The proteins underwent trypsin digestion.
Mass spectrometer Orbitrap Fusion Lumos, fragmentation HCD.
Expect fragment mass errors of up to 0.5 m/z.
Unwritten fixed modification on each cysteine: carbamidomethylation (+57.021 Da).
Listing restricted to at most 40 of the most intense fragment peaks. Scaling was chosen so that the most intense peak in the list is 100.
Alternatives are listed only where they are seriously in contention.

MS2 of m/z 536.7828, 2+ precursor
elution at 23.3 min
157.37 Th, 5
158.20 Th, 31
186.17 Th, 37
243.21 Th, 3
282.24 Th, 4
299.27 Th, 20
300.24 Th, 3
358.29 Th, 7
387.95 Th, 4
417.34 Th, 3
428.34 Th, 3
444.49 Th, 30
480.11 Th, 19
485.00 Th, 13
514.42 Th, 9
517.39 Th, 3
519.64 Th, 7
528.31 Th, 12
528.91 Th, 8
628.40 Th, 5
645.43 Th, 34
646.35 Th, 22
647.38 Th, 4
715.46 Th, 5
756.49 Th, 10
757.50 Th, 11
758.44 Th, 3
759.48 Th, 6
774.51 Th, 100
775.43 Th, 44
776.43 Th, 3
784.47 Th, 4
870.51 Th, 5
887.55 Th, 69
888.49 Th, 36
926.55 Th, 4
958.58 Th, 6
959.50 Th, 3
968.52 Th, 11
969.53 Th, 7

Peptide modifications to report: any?
Modifications to report: none.

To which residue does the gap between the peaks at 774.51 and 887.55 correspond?
It works out to 113.04, which fits leucine or isoleucine (L/I) (residue mass 113.08).

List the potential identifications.
- NAIEMRPNK (confidence 0.99)

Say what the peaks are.
y3 358.29
y4 514.42
y5 645.43
y6 774.51
y6(2+) 387.95
y7 887.55
y7(2+) 444.49
y8 958.58
y8(2+) 480.11
b2 186.17
b3 299.27
b4 428.34
b6 715.46
b8 926.55
y2-H2O 243.21
y5-NH3 628.40
y6-H2O 756.49
y6-NH3 757.50
y7-NH3 870.51
b3-NH3 282.24
a2 158.20
a7 784.47
y6-NH3+i 758.44
y6+i 775.43
y7+i 888.49
y8+i 959.50

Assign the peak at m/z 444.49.
Ion y7(2+) is the peak at m/z 444.49: the last 7 residues (IEMRPNK), charge 2+.

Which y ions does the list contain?
y3, y4, y5, y6, y7 and y8.